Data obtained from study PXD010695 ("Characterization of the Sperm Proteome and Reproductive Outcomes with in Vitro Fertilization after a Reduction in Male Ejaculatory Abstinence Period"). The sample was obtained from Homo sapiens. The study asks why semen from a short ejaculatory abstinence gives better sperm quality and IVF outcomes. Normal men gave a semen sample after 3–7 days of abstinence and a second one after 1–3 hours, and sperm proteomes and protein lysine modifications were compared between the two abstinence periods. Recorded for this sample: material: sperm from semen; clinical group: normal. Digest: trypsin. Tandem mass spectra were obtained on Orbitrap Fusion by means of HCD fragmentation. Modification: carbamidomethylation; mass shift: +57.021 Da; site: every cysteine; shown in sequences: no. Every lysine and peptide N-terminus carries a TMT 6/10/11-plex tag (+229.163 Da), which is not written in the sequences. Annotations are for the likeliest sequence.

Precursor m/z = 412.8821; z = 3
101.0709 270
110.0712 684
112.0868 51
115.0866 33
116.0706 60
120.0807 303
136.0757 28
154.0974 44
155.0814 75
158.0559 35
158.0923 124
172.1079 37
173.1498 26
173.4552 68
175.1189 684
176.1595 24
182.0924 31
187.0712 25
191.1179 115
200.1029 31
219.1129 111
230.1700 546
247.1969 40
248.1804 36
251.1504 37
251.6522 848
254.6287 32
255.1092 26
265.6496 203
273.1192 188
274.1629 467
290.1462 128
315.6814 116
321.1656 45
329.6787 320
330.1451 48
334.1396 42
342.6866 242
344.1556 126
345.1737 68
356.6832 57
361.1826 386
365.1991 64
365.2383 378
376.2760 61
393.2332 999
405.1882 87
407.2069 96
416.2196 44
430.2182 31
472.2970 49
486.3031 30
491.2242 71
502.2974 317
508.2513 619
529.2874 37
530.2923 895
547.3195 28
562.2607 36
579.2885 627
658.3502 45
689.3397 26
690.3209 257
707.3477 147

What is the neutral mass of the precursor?
First m/z − 1.00728, then × 3: 1235.624 Da.

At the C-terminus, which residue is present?
That is arginine (R).

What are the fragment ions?
175.1189,y1+
290.1462,y2+
361.1826,y3+
508.2513,y4+
254.6287,y4++
579.2885,y5+
707.3477,y6+
393.2332,b1+
530.2923,b2+
265.6496,b2++
658.3502,b3+
329.6787,b3++
365.1991,b4++
158.0923,y1-NH3+
273.1192,y2-NH3+
344.1556,y3-NH3+
491.2242,y4-NH3+
562.2607,y5-NH3+
689.3397,y6-H2O+
690.3209,y6-NH3+
345.1737,y6-H2O++
321.1656,b3-NH3++
356.6832,b4-NH3++
430.2182,b5-NH3++
365.2383,a1+
502.2974,a2+
407.2069,parent-NH3+++
172.1079,QA-CO internal
187.0712,AD internal
191.1179,AF-CO internal
200.1029,QA internal
219.1129,AF internal
334.1396,FAD internal
101.0709,imm(Q)
110.0712,imm(H)
112.0868,imm(R-NH3)
120.0807,imm(F)
136.0757,imm(Y)
230.1700,intact tag

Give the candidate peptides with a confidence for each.
YHQAFADR
How sure: high

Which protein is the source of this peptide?
Tektin-4 (TEKT4, Q8WW24), residues 52 to 59.

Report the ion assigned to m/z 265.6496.
The ion observed at m/z 265.6496 is b2++. It represents the first 2 residues (YH), charge 2+.